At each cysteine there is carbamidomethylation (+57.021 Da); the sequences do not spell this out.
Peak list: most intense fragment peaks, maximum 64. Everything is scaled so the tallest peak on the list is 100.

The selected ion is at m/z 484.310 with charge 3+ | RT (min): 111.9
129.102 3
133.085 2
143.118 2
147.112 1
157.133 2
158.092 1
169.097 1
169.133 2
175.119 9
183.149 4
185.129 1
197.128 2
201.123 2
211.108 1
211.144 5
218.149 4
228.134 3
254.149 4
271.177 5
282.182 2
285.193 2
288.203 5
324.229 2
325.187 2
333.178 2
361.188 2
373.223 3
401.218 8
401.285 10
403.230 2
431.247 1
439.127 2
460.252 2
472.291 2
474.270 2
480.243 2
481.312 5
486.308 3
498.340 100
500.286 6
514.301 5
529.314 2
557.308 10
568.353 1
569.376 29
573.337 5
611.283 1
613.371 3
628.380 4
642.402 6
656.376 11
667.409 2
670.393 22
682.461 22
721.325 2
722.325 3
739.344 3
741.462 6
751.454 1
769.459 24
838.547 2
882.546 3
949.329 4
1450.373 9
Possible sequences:
#1 IPVGFVGVLAPLIR: 0.99
Mods: none | Elemental formula: C71H119N17O15 | Matched intensity: 78% | Backbone bonds with an ion: 10 of 13 | Source protein: Amine oxidase domain-containing protein (g.28406, A0A1B6GBZ3) | Protein positions: 275-288
Fragment matches:
129.102 3 <unknown>
133.085 2 <unknown>
143.118 2 <unknown>
147.112 1 <unknown>
157.133 2 <int LA-CO>
158.092 1 <y1-NH3>
169.097 1 <int AP>
169.133 2 <int PV-CO>
175.119 9 <y1>
183.149 4 <a2>
185.129 1 <int LA>
197.128 2 <int PV>
201.123 2 <unknown>
211.108 1 <unknown>
211.144 5 <b2>
218.149 4 <unknown>
228.134 3 <unknown>
254.149 4 <int PVG>
271.177 5 <y2-NH3>
282.182 2 <int LAP>
285.193 2 <y5++>
288.203 5 <y2>
324.229 2 <int PLI>
325.187 2 <unknown>
333.178 2 <unknown>
361.188 2 <int GFVG>
373.223 3 <unknown>
401.218 8 <int PVGF>
401.285 10 <y3>
403.230 2 <int VGFV>
431.247 1 <unknown>
439.127 2 <unknown>
460.252 2 <unknown>
472.291 2 <unknown>
474.270 2 <unknown>
480.243 2 <unknown>
481.312 5 <y4-NH3>
486.308 3 <a5>
498.340 100 <y4>
500.286 6 <int PVGFV>
514.301 5 <b5>
529.314 2 <unknown>
557.308 10 <int PVGFVG>
568.353 1 <unknown>
569.376 29 <y5>
573.337 5 <unknown>
611.283 1 <unknown>
613.371 3 <b6>
628.380 4 <unknown>
642.402 6 <unknown>
656.376 11 <unknown>
667.409 2 <unknown>
670.393 22 <b7>
682.461 22 <y6>
721.325 2 <unknown>
722.325 3 <unknown>
739.344 3 <unknown>
741.462 6 <a8>
751.454 1 <b8-H2O>
769.459 24 <b8>
838.547 2 <y8>
882.546 3 <b9>
949.329 4 <unknown>
1450.373 9 <unknown>

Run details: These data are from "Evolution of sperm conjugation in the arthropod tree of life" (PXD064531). Sample details: organism: Cuerna striata; material: spermatostyles (pooled from several males); extract: SDS-PAGE gel slice, in-gel tryptic digest; fraction: gel slice 3. Digestion protease: trypsin. Instrument | Orbitrap Fusion Lumos.